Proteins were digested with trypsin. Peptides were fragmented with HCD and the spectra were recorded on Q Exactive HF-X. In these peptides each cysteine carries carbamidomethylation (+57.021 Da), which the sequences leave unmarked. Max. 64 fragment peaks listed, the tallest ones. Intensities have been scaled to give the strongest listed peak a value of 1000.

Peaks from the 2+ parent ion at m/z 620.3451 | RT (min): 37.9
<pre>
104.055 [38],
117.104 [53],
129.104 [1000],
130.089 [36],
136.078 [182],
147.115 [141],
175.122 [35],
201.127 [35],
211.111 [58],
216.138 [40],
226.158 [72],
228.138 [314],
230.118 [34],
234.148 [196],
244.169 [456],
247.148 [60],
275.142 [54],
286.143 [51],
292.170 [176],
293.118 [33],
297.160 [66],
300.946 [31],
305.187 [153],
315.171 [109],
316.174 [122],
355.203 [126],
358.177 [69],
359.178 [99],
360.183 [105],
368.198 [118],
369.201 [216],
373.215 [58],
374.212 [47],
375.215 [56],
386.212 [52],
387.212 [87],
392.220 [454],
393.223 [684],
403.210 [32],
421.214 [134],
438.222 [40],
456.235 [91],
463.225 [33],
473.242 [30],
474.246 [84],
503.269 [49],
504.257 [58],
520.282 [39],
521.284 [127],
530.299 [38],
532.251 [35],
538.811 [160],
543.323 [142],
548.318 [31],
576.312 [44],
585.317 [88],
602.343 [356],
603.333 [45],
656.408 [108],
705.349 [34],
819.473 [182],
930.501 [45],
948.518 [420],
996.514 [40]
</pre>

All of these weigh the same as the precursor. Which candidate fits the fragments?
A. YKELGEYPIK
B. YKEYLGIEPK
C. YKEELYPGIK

B
Match counts for b and y ions: 6 for A, 11 for B and 6 for C.

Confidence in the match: 0.99
Fragment annotation: {"y1-H2O+": 129.10, "a3+": 393.22, "y2+": 244.17, "y8+": 948.52, "y7+": 819.47, "Y immonium": 136.08, "b2+": 292.17, "y9++": 538.81, "y5+": 543.32, "y1+": 147.12, "b3+": 421.21, "y3-H2O+": 355.20, "y6+": 656.41, "y2-H2O+": 226.16, "y3+": 373.22, "b2-NH3+": 275.14, "y8-H2O+": 930.50, "b8+": 996.51, "y9-NH3++": 530.30, "y1-NH3+": 130.09, "EYLG internal": 463.23}